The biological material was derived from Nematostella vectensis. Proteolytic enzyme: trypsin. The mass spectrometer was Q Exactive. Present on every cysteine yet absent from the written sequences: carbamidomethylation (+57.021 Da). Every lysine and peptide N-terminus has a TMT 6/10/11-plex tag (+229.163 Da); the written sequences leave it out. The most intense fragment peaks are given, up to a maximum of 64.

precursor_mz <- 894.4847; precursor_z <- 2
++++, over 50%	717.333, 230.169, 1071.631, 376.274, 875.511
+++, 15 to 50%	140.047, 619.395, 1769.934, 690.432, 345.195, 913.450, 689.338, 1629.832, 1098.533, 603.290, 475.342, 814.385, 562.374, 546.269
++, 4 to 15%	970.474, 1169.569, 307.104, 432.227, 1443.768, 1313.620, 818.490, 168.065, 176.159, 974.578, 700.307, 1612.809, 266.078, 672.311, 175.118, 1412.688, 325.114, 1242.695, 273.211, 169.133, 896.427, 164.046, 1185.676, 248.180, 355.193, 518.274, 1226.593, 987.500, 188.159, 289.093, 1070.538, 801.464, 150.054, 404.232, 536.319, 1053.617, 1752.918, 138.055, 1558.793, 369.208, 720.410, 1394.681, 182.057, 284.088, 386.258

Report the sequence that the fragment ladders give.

Precursor: m/z 894.4847; charge: 2+; neutral mass: 1786.955 Da.

y series, reading in from the C-terminus, initial value water plus a proton (19.018):
y1 376.274: +357.256 = K(+229.16)
y2 475.342: +99.068 = V
y3 562.374: +87.032 = S
y4 619.395: +57.021 = G
y5 690.432: +71.037 = A
y6 818.490: +128.058 = Q
y7 875.511: +57.021 = G
y8 974.578: +99.067 = V
y9 1071.631: +97.053 = P
y10 1185.676: +114.045 = N
y11 1242.695: +57.019 = G
y13 1443.768: +201.073 = a mass that would fit N + S
From the last y ion up to MH+: 344.19 = D with the terminal +229.16

b ions read from the N-terminal end; the starting point is a proton (1.007):
b1 345.195: +344.188 = D with the terminal +229.16
b2 432.227: +87.032 = S
b3 546.269: +114.042 = N
b4 603.290: +57.021 = G
b5 717.333: +114.043 = N
b6 814.385: +97.052 = P
b7 913.450: +99.065 = V
b8 970.474: +57.024 = G
b9 1098.533: +128.059 = Q
b10 1169.569: +71.036 = A
b11 1226.593: +57.024 = G
b12 1313.620: +87.027 = S
b13 1412.688: +99.068 = V
Taking water and the last b ion from MH+ leaves 357.26 = K(+229.16)

Sequence matched: DSNGNPVGQAGSVK (theoretical mass 1786.958 Da).

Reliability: very high
Peak labels: cleaved tag = 230.169; b1 = 345.195; y1 = 376.274; a2 = 404.232; b2 = 432.227; y2 = 475.342; a3 = 518.274; y9++ = 536.319; b3 = 546.269; y3 = 562.374; b4 = 603.290; y4 = 619.395; a5 = 689.338; y5 = 690.432; b5-NH3 = 700.307; b5 = 717.333; y6-NH3 = 801.464; b6 = 814.385; y6 = 818.490; y7 = 875.511; b7-NH3 = 896.427; b7 = 913.450; b8 = 970.474; y8 = 974.578; y9-H2O = 1053.617; a9 = 1070.538; y9 = 1071.631; b9 = 1098.533; b10 = 1169.569; y10 = 1185.676; b11 = 1226.593; y11 = 1242.695; b12 = 1313.620; b13-H2O = 1394.681; b13 = 1412.688; y13 = 1443.768